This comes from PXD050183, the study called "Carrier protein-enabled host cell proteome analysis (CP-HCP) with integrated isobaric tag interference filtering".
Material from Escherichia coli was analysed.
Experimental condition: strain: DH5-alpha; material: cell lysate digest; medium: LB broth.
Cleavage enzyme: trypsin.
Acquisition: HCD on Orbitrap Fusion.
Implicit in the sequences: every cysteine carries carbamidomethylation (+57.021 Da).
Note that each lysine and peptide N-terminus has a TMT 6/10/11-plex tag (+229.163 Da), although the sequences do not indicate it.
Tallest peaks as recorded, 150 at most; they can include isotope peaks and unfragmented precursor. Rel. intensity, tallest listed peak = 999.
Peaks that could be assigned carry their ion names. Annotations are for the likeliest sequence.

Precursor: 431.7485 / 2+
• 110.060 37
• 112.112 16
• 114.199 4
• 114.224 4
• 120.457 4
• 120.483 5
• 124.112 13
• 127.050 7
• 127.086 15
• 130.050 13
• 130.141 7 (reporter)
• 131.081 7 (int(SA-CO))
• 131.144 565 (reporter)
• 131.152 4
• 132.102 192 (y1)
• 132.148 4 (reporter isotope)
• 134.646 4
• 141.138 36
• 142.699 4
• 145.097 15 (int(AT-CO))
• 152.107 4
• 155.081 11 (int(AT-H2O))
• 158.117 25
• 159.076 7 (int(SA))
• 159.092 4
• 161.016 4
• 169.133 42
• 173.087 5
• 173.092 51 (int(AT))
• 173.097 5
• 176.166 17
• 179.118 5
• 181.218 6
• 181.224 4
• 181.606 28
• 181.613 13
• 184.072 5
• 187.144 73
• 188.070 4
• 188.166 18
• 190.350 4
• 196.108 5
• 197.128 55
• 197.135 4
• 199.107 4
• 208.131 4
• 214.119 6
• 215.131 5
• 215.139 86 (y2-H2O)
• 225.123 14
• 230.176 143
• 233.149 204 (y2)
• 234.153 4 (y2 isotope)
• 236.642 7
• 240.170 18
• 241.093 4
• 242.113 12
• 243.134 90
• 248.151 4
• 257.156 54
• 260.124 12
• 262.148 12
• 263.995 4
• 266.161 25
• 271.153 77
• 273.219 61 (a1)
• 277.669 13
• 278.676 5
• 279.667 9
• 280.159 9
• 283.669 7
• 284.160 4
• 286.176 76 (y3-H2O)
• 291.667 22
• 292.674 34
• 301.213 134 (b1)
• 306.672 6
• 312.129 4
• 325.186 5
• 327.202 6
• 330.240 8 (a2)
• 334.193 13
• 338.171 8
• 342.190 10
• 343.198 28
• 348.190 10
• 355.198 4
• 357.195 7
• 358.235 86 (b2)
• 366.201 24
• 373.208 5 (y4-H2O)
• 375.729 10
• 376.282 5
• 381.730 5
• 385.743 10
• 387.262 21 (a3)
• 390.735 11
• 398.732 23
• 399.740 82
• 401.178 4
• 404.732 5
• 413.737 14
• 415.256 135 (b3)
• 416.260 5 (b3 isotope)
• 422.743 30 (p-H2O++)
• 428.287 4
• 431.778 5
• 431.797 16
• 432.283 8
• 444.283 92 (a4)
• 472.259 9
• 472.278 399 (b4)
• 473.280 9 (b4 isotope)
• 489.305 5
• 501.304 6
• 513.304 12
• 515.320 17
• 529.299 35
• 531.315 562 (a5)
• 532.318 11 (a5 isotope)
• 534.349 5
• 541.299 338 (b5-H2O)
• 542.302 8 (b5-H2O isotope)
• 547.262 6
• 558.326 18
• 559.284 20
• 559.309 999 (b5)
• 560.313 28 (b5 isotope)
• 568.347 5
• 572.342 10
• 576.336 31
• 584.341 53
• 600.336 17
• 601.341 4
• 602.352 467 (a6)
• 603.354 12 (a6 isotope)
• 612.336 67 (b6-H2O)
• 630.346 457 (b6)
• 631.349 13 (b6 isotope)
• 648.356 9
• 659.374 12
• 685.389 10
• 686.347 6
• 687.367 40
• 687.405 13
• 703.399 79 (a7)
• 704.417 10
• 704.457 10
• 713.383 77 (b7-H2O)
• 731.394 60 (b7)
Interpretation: AGGGSATL
Assignment confidence: 99%
Formula: C33[13C]4H64N9[15N]O13
Precursor error: +7.6 ppm
Matched intensity: 75%
Backbone bonds with an ion: 7 of 7
Protein: Malate dehydrogenase (mdh, P61891)
Stretches of unproven order: none